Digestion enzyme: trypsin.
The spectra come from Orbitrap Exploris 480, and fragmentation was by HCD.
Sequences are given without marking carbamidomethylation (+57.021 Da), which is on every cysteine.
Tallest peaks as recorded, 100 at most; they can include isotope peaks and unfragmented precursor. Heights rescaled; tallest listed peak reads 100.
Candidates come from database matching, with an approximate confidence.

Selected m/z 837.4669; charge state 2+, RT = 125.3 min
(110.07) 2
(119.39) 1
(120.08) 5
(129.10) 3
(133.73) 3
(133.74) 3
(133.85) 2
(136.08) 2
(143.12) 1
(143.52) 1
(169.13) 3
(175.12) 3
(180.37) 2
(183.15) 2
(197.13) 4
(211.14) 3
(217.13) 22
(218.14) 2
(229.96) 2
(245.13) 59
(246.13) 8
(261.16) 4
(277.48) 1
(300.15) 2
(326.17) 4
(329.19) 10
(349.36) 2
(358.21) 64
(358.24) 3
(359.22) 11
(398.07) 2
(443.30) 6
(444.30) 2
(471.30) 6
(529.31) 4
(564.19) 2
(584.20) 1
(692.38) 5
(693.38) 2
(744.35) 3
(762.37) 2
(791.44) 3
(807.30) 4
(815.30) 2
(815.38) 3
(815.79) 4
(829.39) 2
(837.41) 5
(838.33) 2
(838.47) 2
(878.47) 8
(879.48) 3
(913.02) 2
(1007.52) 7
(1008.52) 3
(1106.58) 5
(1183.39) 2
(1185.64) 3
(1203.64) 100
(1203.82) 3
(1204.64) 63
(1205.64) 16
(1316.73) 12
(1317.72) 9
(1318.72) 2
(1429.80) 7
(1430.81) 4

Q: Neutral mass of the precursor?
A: The m/z less the proton mass (1.00728), all multiplied by 2, is 1672.919 Da.

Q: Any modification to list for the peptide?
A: None to report.

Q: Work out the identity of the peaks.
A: 1203.64 y11, 358.21 b3, 1204.64 y11 M+1, 245.13 b2, 217.13 a2, 1205.64 y11 M+2, 1316.73 y12, 359.22 b3 M+1, 329.19 y3, 1317.72 y12 M+1, 246.13 b2 M+1, 878.47 y8, 1429.80 y13, 1007.52 y9, 443.30 a4, 471.30 b4, 692.38 y6, 1106.58 y10, 120.08 imm F, 1430.81 y13 M+1, 326.17 int. PVE, 261.16 int. FL, 529.31 y5, 197.13 int. PV, 1008.52 y9 M+1, 791.44 y7, 1185.64 y11-18, 175.12 y1, 879.48 y8 M+1, 169.13 int. PV-28, 211.14 int. LP, 1318.72 y12 M+2, 693.38 y6 M+1, 136.08 imm Y, 444.30 a4 M+1, 218.14 a2 M+1, 183.15 int. LP-28

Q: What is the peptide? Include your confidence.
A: PFLLPVESVYSIPGR 99%

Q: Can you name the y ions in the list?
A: y1, y3, y5, y6, y7, y8, y9, y10, y11, y12 and y13.